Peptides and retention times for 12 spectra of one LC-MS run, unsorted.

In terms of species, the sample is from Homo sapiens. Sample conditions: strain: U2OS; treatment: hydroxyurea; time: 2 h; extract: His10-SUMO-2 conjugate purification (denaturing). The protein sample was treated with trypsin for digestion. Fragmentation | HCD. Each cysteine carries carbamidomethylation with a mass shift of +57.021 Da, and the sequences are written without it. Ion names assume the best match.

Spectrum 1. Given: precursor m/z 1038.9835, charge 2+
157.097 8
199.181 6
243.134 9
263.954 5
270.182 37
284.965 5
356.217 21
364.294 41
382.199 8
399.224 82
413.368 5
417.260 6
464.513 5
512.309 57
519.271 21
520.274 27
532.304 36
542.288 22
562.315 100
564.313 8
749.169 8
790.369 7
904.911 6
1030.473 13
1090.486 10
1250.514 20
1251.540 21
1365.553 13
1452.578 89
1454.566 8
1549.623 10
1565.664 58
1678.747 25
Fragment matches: b1 = 157.097; IE internal = 243.134; b2 = 270.182; IEI internal = 356.217; b3 = 399.224; y3 = 417.260; b4 = 512.309; y6 = 790.369; p-NH3++ = 1030.473; y8 = 1090.486; y9 = 1250.514; y10 = 1365.553; y11 = 1452.578; y12 = 1565.664; y13 = 1678.747
Candidate sequences: {"[Carbamyl]-LIEIISDCNWEEDRNK": 0.99}
Elution time: 85.0 minutes

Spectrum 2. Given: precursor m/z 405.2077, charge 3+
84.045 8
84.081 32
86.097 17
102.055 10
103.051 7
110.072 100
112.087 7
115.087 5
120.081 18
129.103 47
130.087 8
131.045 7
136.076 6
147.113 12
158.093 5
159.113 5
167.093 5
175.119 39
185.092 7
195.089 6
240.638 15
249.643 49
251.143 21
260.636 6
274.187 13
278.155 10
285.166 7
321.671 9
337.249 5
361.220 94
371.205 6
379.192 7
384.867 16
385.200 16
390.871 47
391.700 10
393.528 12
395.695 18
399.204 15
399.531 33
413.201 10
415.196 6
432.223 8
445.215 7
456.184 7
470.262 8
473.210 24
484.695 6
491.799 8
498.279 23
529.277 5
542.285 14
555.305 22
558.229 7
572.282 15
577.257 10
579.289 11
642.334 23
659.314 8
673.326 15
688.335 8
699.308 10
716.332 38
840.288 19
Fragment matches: immonium E-H2O = 84.045; immonium E = 102.055; a1 = 103.051; immonium H = 110.072; immonium R-NH3 = 112.087; b1 = 131.045; y1-NH3 = 158.093; GH-CO internal = 167.093; y1 = 175.119; GH internal = 195.089; y4-H2O++ = 240.638; y4++ = 249.643; y2 = 274.187; y5++ = 278.155; y6++ = 321.671; y3 = 361.220; y7++ = 371.205; p-H2O+++ = 399.204; p-NH3+++ = 399.531; a4 = 445.215; b4-NH3 = 456.184; b4 = 473.210; y4 = 498.279; y10++ = 542.285; y5 = 555.305; b5 = 572.282; y6 = 642.334; b6 = 659.314; a7 = 688.335; b7-NH3 = 699.308; b7 = 716.332
Candidate sequences: {"[Carbamyl]-SGREVSGHSVR": 0.99}
Elution time: 13.3 minutes

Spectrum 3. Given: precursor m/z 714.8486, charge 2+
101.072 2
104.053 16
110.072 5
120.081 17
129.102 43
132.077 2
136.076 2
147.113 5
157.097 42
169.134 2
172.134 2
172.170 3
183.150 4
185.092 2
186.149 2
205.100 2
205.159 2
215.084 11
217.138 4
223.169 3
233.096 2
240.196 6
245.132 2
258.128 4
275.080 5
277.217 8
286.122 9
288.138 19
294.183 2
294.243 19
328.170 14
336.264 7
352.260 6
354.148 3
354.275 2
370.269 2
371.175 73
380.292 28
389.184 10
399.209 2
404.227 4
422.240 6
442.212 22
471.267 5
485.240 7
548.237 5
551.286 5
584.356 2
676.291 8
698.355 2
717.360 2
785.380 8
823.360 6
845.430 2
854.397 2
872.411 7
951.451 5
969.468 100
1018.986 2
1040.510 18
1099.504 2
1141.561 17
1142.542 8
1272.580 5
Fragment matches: immonium Q = 101.072; immonium M = 104.053; immonium F = 120.081; a1 = 129.102; y1 = 147.113; b1 = 157.097; PS internal = 185.092; MT-CO internal = 205.100; MT-H2O internal = 215.084; MT internal = 233.096; b2 = 288.138; y2 = 294.183; b3-H2O = 371.175; b3 = 389.184; y3-H2O = 404.227; y3 = 422.240; b4-H2O = 442.212; y8++ = 485.240; PSSFE internal = 548.237; y4 = 551.286; PSSFEQ internal = 676.291; y5 = 698.355; y6 = 785.380; y7-H2O = 854.397; y7 = 872.411; y8-H2O = 951.451; y8 = 969.468; y9 = 1040.510; y10 = 1141.561; y11 = 1272.580
Candidate sequences: {"[Carbamyl]-IMTAPSSFEQFK": 0.99}
Elution time: 75.8 minutes

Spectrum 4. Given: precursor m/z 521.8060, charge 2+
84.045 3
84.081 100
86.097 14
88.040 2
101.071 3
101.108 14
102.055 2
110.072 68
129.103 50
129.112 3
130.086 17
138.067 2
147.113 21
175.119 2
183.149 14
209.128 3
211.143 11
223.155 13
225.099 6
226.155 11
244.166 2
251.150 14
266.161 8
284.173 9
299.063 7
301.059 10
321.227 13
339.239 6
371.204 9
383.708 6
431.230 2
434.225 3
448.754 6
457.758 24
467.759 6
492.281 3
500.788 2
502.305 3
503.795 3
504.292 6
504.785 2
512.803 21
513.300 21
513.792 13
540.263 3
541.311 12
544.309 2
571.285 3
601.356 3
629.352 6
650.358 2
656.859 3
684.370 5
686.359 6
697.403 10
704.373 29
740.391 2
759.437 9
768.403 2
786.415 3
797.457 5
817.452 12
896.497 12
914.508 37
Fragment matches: immonium K-NH3 = 84.081; immonium L/I = 86.097; a1 = 101.108; immonium H = 110.072; y1-H2O = 129.103; y1-NH3 = 130.086; y1 = 147.113; PL-CO internal = 183.149; b2-NH3 = 209.128; PL internal = 211.143; SH internal = 225.099; b2 = 226.155; y2-H2O = 266.161; y2 = 284.173; b3-H2O = 321.227; b3 = 339.239; y3 = 371.204; PLYG internal = 431.230; b8++ = 448.754; y8++ = 457.758; b4 = 502.305; p-H2O++ = 512.803; p-NH3++ = 513.300; y5 = 541.311; y6-H2O = 686.359; y6 = 704.373; b7 = 759.437; y7 = 817.452; b8 = 896.497; y8 = 914.508
Candidate sequences: {"KPLYGISHK": 0.99}
Apparently also in the isolation window: HLLQHHIIHTGEK, charge 3, m/z 521.62; its peaks: b2 = 251.150; y4 = 434.225; y5 = 571.285; b5 = 629.352; y6 = 684.370; y7 = 797.457
Elution time: 15.5 minutes

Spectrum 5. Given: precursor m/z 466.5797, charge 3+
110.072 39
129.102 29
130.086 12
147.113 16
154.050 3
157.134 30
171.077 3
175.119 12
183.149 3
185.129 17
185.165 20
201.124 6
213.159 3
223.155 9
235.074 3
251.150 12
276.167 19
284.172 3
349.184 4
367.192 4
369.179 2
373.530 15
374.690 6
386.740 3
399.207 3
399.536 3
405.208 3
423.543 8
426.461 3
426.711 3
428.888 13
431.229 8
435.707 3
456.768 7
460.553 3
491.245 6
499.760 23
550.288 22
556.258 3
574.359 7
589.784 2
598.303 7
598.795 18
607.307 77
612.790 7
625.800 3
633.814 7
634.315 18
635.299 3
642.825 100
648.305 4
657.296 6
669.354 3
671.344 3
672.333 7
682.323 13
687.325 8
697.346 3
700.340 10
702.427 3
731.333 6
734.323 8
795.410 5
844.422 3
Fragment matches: immonium H = 110.072; a2 = 157.134; y1 = 175.119; b2 = 185.129; HL-CO internal = 223.155; HL internal = 251.150; y3 = 349.184; y9+++ = 367.192; y6++ = 374.690; y10+++ = 405.208; y11+++ = 428.888; y7++ = 431.229; y8-NH3++ = 491.245; y8++ = 499.760; y9++ = 550.288; y10-H2O++ = 598.303; y10-NH3++ = 598.795; y10++ = 607.307; y11-H2O++ = 633.814; y11++ = 642.825; y7-NH3 = 844.422
Candidate sequences: {"IANTHLNRESSR": 0.99}
Elution time: 11.9 minutes

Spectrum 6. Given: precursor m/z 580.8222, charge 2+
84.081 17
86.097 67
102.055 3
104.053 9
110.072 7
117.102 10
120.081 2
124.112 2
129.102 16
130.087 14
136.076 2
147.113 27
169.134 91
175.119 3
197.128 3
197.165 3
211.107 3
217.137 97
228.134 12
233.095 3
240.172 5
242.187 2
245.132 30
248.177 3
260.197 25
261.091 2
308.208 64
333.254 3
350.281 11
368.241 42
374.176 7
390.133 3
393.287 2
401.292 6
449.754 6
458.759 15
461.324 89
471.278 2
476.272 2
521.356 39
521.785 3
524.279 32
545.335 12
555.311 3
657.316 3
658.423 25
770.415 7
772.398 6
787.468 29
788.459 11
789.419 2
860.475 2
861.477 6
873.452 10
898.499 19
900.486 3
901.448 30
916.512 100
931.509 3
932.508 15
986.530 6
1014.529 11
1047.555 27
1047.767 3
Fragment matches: immonium K-NH3 = 84.081; immonium L/I = 86.097; immonium E = 102.055; immonium M = 104.053; y1-H2O = 129.102; y1-NH3 = 130.087; y1 = 147.113; a2 = 217.137; ME-CO internal = 233.095; y2-H2O = 242.187; b2 = 245.132; y2 = 260.197; ME internal = 261.091; b3 = 374.176; MEE internal = 390.133; y7-H2O++ = 449.754; y7++ = 458.759; y8++ = 524.279; y4 = 545.335; y5 = 658.423; b6 = 772.398; y6 = 787.468; a7 = 873.452; y7-H2O = 898.499; b7 = 901.448; y7 = 916.512; a8 = 986.530; b8 = 1014.529; y8 = 1047.555
Candidate sequences: {"LMEEIRELK": 0.99}
Elution time: 43.6 minutes

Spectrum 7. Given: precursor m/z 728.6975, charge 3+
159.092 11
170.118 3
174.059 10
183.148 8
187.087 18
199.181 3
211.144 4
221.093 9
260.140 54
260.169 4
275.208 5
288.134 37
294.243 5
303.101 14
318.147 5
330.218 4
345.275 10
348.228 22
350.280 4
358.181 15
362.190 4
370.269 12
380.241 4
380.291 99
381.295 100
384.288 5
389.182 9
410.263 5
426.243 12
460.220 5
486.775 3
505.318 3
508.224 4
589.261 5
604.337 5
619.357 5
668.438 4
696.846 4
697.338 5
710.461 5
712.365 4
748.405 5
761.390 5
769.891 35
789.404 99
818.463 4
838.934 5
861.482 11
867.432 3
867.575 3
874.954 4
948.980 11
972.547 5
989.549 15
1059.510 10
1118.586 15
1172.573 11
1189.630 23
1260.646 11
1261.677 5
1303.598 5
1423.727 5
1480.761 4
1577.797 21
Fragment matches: immonium W = 159.092; YG internal = 221.093; a2 = 260.140; y2 = 275.208; b2 = 288.134; PGY internal = 318.147; PGYA internal = 389.182; PGYAA internal = 460.220; y4 = 505.318; b4 = 508.224; PGYAAE internal = 589.261; y5 = 619.357; y12++ = 712.365; y6 = 748.405; y14++ = 789.404; y15++ = 838.934; y7 = 861.482; y16++ = 867.432; y17++ = 948.980; y8 = 989.549; y9 = 1118.586; y10 = 1189.630; y11 = 1260.646; y12 = 1423.727; y13 = 1480.761; y14 = 1577.797
Candidate sequences: {"TWYGVPGYAAEQLENVMKK": 0.99}
Elution time: 76.5 minutes

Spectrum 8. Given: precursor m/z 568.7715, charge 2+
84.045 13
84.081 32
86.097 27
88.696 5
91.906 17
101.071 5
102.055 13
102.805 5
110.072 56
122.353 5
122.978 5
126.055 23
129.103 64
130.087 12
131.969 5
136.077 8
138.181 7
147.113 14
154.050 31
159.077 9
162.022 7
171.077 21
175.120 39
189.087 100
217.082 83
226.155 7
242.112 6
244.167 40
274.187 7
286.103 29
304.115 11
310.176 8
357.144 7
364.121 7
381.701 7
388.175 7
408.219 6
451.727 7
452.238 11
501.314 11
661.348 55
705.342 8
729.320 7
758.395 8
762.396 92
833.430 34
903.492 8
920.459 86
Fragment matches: immonium E-H2O = 84.045; immonium L/I = 86.097; immonium E = 102.055; SA internal = 159.077; y1 = 175.120; a2 = 189.087; b2 = 217.082; y2 = 274.187; b3-H2O = 286.103; b3 = 304.115; b4-H2O = 357.144; y6++ = 381.701; y7-H2O++ = 408.219; y8-H2O++ = 451.727; y4 = 501.314; y5 = 661.348; y6 = 762.396; y7 = 833.430; y8 = 920.459
Candidate sequences: {"SESATCNLVR": 0.99}
Elution time: 27.5 minutes

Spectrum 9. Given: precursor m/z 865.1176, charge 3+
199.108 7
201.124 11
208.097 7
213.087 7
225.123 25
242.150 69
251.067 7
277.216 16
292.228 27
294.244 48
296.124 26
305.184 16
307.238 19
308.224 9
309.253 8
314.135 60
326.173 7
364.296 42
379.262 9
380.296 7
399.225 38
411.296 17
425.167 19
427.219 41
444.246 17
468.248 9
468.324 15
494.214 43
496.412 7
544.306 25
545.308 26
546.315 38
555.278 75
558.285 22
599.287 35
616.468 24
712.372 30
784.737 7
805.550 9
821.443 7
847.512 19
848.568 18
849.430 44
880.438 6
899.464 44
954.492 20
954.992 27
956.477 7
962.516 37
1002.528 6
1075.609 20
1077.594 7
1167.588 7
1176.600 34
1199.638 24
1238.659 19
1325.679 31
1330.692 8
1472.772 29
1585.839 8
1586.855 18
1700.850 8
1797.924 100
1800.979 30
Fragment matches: PT internal = 199.108; PD internal = 213.087; b2-NH3 = 225.123; b2 = 242.150; PTD-H2O internal = 296.124; y3 = 305.184; PTD internal = 314.135; PDI internal = 326.173; PTDI internal = 427.219; y4 = 468.248; b5 = 555.278; y5 = 599.287; y6 = 712.372; y20+++ = 784.737; y7 = 849.430; y15++ = 899.464; y16-H2O++ = 954.492; y16-NH3++ = 954.992; y8 = 962.516; y9 = 1075.609; y20-H2O++ = 1167.588; y20++ = 1176.600; y10 = 1238.659; y11 = 1325.679; y12 = 1472.772; y13 = 1585.839; y14 = 1700.850; y15 = 1797.924
Candidate sequences: {"IQPTDIQPDIFSYLLHIMYTGK": 0.99}
Elution time: 102.1 minutes

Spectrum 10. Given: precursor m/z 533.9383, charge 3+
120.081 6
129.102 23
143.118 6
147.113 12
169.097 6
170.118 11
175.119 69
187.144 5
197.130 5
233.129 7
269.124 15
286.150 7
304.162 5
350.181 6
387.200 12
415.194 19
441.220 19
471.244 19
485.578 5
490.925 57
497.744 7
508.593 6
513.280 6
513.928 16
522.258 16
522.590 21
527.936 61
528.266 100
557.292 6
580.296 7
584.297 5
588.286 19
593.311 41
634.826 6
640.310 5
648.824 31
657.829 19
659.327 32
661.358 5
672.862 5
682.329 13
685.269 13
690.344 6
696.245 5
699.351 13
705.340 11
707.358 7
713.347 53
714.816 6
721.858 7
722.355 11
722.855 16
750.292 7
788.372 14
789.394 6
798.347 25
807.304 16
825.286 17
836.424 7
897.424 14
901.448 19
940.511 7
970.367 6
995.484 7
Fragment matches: immonium F = 120.081; y1 = 175.119; b2-NH3 = 269.124; b2 = 286.150; y2 = 304.162; b5++ = 350.181; a3 = 387.200; b3 = 415.194; y3 = 441.220; b7++ = 471.244; y11+++ = 490.925; p-H2O+++ = 527.936; p-NH3+++ = 528.266; b9++ = 580.296; y9-H2O++ = 584.297; y4 = 588.286; y9++ = 593.311; b10-NH3++ = 640.310; b10++ = 648.824; y10++ = 657.829; y5 = 659.327; b5-NH3 = 682.329; b5 = 699.351; b11++ = 713.347; y6 = 788.372; y7 = 901.448; b8-NH3 = 995.484
Candidate sequences: {"EREQRLEAFHER": 0.99}
Elution time: 22.1 minutes

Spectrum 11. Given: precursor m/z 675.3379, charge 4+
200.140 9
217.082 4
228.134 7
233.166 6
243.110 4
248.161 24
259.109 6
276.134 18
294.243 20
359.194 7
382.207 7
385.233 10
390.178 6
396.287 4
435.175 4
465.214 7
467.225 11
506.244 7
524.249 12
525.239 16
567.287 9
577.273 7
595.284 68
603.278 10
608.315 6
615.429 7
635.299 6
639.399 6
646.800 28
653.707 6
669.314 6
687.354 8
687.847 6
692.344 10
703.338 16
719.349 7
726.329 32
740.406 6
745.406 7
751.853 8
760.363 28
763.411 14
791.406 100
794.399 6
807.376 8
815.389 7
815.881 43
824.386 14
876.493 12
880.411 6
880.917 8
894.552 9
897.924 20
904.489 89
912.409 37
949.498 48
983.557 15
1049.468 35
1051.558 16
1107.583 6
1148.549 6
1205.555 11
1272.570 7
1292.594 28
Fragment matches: NL-CO internal = 200.140; b2 = 217.082; NL internal = 228.134; QN internal = 243.110; y2 = 248.161; FQ internal = 276.134; y3-H2O = 359.194; FQN internal = 390.178; b4 = 467.225; y4 = 506.244; b5 = 524.249; y8++ = 525.239; a6 = 567.287; b6-H2O = 577.273; b6 = 595.284; y10++ = 603.278; y11++ = 646.800; y5 = 669.314; b7 = 692.344; y12++ = 703.338; y6 = 726.329; y13-NH3++ = 751.853; y13++ = 760.363; a8 = 763.411; b8 = 791.406; y14-H2O++ = 815.389; y14-NH3++ = 815.881; y14++ = 824.386; a9 = 876.493; y15++ = 897.924; b9 = 904.489; y7 = 912.409; y8 = 1049.468; b10 = 1051.558; y9 = 1148.549; y10 = 1205.555; y11 = 1292.594
Candidate sequences: {"SEIHGAPVLFQNLSGVHWGYEETK": 0.99}
Elution time: 68.7 minutes

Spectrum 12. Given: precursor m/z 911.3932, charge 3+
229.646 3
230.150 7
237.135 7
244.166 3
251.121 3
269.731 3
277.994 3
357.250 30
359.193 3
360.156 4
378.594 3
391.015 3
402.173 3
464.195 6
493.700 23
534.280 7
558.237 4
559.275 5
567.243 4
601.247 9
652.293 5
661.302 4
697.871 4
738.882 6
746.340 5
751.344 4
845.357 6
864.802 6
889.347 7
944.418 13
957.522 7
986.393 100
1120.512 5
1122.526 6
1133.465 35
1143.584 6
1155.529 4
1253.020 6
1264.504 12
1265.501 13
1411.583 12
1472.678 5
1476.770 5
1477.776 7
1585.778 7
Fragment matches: b2 = 230.150; b3 = 359.193; y3 = 464.195; y7++ = 493.700; y8-H2O++ = 558.237; b5 = 559.275; y8++ = 567.243; y4 = 601.247; b12-H2O++ = 652.293; b12++ = 661.302; b8 = 845.357; y6 = 889.347; b9 = 944.418; y7 = 986.393; y8 = 1133.465; y9 = 1264.504; y9 iso1 = 1265.501; y10 = 1411.583
Candidate sequences: {"TKEEANGDVFETFMFPCQHCER": 0.99}
Elution time: 63.2 minutes